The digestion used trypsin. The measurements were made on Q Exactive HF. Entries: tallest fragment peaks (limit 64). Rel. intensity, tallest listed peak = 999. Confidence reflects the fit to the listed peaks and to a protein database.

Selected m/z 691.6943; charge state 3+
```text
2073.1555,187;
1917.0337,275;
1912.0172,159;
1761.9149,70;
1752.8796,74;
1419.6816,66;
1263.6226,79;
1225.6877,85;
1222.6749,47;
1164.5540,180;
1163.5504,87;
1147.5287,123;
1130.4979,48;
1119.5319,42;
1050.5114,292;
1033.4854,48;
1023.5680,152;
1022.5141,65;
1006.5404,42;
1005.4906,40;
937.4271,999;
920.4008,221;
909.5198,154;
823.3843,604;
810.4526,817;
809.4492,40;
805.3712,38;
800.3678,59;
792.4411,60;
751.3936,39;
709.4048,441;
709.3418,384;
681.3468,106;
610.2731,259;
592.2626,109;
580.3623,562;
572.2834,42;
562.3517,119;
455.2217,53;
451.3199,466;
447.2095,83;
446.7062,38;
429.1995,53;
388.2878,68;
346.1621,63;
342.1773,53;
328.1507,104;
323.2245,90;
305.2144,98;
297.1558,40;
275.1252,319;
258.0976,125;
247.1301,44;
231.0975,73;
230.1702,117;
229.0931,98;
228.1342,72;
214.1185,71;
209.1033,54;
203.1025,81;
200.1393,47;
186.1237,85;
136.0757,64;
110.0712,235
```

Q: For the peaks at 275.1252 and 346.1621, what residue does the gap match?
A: The spacing of 71.0369 matches alanine (A), whose residue mass is 71.0371.

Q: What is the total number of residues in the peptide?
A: 15 residues in total.

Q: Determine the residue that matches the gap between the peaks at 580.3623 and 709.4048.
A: Observed 129.0425, residue mass 129.0426, matched to glutamate (E).

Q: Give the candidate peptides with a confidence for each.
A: {"HHATYVNNLNVTEEK[+304.2071]": "99%"}

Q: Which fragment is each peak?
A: 110.0712: H immonium, 136.0757: Y immonium, 186.1237: internal-VN-28, 200.1393: internal-NL-28, 203.1025: internal-TE-28, 209.1033: internal-HA, 214.1185: internal-VN, 228.1342: internal-NL, 229.0931: internal-NN, 231.0975: internal-TE, 247.1301: a2, 275.1252: b2, 305.2144: whole tag, 328.1507: b3-18, 342.1773: internal-NNL, 346.1621: b3, 429.1995: b4-18, 447.2095: b4, 451.3199: y1, 562.3517: y2-18, 580.3623: y2, 592.2626: b5-18, 610.2731: b5, 681.3468: a6, 709.3418: b6, 709.4048: y3, 792.4411: y4-18, 805.3712: b7-18, 810.4526: y4, 823.3843: b7, 909.5198: y5, 920.4008: b8-17, 937.4271: b8, 1006.5404: y6-17, 1022.5141: a9, 1023.5680: y6, 1033.4854: b9-17, 1050.5114: b9, 1147.5287: b10-17, 1164.5540: b10, 1263.6226: b11